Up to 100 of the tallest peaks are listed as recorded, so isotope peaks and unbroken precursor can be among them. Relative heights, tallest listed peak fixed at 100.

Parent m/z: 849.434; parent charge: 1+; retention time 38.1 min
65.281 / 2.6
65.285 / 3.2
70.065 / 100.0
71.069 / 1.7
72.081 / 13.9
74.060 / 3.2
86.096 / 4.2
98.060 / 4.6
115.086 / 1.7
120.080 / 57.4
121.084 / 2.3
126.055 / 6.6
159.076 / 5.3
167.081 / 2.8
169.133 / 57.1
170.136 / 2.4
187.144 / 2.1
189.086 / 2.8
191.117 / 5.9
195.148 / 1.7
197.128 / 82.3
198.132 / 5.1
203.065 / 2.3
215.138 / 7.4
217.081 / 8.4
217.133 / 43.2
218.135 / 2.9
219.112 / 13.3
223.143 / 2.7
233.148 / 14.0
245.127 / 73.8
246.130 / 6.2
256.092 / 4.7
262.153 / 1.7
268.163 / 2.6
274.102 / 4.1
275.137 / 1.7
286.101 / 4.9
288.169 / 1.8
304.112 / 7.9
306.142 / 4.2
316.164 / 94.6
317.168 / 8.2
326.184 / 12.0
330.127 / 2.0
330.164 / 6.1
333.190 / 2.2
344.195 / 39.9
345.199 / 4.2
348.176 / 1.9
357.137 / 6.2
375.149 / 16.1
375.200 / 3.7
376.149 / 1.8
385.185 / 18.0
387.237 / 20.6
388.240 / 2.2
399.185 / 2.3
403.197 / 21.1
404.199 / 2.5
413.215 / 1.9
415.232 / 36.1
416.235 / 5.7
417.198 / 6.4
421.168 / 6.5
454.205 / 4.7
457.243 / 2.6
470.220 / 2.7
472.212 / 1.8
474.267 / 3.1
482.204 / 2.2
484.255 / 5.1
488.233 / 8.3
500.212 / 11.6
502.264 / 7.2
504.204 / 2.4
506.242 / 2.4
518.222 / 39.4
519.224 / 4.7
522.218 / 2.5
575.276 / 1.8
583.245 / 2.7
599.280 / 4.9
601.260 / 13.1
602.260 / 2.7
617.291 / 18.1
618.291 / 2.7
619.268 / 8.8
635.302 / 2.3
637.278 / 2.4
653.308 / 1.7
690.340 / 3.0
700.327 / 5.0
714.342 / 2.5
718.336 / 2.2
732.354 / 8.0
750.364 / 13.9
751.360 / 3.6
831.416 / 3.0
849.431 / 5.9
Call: VPFASDTI - almost certain
Elemental formula: C39H60N8O13
Calculated mass: 848.4280 Da
Share of listed intensity explained: 87%
Cleavages seen: 7 of 7
Protein match: Protocadherin gamma-B2 (PCDHGB2, Q9Y5G2)
Precursor neutral mass: 848.427 Da
Stretches of unproven order: none
Ions assigned: 70.065 is imm P; 71.069 is imm P isotope; 72.081 is imm V; 74.060 is imm T; 86.096 is imm L/I; 120.080 is imm F; 121.084 is imm F isotope; 159.076 is internal-AS; 169.133 is a2; 170.136 is a2 isotope; 189.086 is internal-DT-CO; 191.117 is internal-FA-CO; 197.128 is b2; 198.132 is b2 isotope; 203.065 is internal-SD; 215.138 is y2-H2O; 217.081 is internal-DT; 217.133 is internal-PF-CO; 218.135 is internal-PF-CO isotope; 219.112 is internal-FA; 233.148 is y2; 245.127 is internal-PF; 246.130 is internal-PF isotope; 256.092 is internal-ASD-H2O; 274.102 is internal-ASD; 286.101 is internal-SDT-H2O; 304.112 is internal-SDT; 306.142 is internal-FAS; 316.164 is internal-PFA; 317.168 is internal-PFA isotope; 330.164 is y3-H2O; 344.195 is b3; 345.199 is b3 isotope; 348.176 is y3; 375.149 is internal-ASDT; 376.149 is internal-ASDT isotope; 387.237 is a4; 388.240 is a4 isotope; 403.197 is internal-PFAS; 404.199 is internal-PFAS isotope; 415.232 is b4; 416.235 is b4 isotope; 417.198 is y4-H2O; 421.168 is internal-FASD; 474.267 is a5; 484.255 is b5-H2O; 488.233 is y5-H2O; 502.264 is b5; 506.242 is y5; 518.222 is internal-PFASD; 519.224 is internal-PFASD isotope; 599.280 is b6-H2O; 617.291 is b6; 618.291 is b6 isotope; 619.268 is internal-PFASDT; 635.302 is y6-H2O; 653.308 is y6; 690.340 is a7; 700.327 is b7-H2O; 718.336 is b7; 732.354 is y7-H2O; 750.364 is y7; 831.416 is precursor-H2O; 849.431 is precursor

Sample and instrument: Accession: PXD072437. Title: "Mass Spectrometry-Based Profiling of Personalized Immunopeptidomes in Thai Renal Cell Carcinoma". Material from Homo sapiens was analysed. Experimental condition: material: kidney tumour tissue; clinical group: renal cell carcinoma; extract: HLA class I immunopeptides (W6/32 immunoprecipitation); fraction: 3. The workflow contained no protease digestion step. Tandem mass spectra were obtained on Q Exactive HF.